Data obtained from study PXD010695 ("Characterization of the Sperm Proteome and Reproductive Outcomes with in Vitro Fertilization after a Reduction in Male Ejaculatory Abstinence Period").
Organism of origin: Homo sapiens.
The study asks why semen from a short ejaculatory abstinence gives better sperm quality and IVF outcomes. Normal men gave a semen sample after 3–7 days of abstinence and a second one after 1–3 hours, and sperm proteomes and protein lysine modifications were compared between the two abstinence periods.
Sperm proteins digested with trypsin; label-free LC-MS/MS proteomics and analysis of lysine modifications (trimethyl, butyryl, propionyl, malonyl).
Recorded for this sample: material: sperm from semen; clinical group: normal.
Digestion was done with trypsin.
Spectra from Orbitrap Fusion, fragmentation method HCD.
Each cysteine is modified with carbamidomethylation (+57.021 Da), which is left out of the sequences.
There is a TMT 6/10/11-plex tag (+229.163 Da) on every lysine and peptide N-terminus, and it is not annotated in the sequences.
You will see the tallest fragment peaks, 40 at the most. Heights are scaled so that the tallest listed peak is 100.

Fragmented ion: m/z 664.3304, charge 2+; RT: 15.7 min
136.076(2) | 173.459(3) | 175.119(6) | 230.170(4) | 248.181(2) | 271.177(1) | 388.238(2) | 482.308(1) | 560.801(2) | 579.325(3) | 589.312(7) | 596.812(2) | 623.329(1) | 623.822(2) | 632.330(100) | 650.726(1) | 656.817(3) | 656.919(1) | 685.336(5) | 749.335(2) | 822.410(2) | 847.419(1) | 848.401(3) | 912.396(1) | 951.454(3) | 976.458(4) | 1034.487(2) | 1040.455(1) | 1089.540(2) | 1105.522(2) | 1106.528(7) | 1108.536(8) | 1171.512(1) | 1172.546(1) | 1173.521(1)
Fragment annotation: 175.119 is y1 | 579.325 is y4 | 822.410 is y6 | 951.454 is y7 | 749.335 is b4 | 912.396 is b5 | 1040.455 is b6 | 271.177 is y2-NH3 | 685.336 is b4-CH4SO | 848.401 is b5-CH4SO | 976.458 is b6-CH4SO | 1089.540 is b7-CH4SO | 632.330 is precursor-CH4SO++ | 136.076 is immonium Y | 230.170 is cleaved tag
Peptide: M(ox)ENEYQLR
Posterior probability: 90%
PTMs: oxidation on M1
Molecular formula: C53[13C]4H91N14[15N]O19S
Theoretical neutral mass: 1326.6441 Da
Cleavages seen: 6 of 7
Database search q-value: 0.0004
Taxon: Homo sapiens
Measured neutral mass: 1326.646 Da